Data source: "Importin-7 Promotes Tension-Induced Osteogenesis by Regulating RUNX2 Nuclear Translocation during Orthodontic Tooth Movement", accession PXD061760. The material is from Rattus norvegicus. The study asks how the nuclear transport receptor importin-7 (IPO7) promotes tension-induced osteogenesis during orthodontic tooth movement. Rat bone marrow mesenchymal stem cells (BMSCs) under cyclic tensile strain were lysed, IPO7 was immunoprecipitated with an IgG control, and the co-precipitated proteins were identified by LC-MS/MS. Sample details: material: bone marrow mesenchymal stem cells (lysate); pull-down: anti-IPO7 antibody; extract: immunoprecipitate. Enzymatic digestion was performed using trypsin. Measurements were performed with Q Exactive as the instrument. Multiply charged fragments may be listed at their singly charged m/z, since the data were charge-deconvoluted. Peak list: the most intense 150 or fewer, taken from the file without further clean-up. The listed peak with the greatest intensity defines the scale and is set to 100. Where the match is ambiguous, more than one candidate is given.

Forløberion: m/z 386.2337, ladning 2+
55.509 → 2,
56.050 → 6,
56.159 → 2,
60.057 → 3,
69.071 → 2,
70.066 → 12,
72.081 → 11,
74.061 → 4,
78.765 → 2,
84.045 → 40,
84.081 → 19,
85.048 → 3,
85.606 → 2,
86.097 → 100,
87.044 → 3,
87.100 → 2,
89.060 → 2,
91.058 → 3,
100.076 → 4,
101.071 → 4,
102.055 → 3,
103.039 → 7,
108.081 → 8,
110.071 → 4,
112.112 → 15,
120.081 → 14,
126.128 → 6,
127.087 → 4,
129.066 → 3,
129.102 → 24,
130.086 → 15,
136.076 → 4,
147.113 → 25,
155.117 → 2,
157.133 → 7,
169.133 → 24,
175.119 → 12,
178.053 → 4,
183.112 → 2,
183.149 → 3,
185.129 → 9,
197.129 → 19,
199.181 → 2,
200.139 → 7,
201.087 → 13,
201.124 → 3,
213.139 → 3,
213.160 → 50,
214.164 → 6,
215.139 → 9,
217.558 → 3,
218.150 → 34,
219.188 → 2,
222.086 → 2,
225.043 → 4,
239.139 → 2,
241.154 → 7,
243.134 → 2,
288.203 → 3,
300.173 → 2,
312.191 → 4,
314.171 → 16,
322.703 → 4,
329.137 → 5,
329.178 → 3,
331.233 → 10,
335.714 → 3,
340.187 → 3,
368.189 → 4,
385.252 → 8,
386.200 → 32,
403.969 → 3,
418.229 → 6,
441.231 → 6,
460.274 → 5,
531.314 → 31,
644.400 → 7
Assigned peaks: y1 +K = 147.113 | y3 +AI = 331.233 | y4 +E = 460.274 | y6(2+) +IP = 335.714 | b2 +TI = 215.139 | b3 +P = 312.191 | b4 +E = 441.231 | y1-18 = 129.102 | y1-17 = 130.086 | b2-18 = 197.129 | a1 = 74.061 | int. EAI = 314.171 | int. IPE = 340.187 | immonium P = 70.066 | immonium E-18 = 84.045 | immonium K-17 = 84.081 | immonium L/I = 86.097 | immonium E = 102.055 | immonium E-18 iso1 = 85.048 | immonium L/I iso1 = 87.100
Peptide: TIPEAIK, medium; else TIPEIAK, very low
Neutral mass: 770.453 Da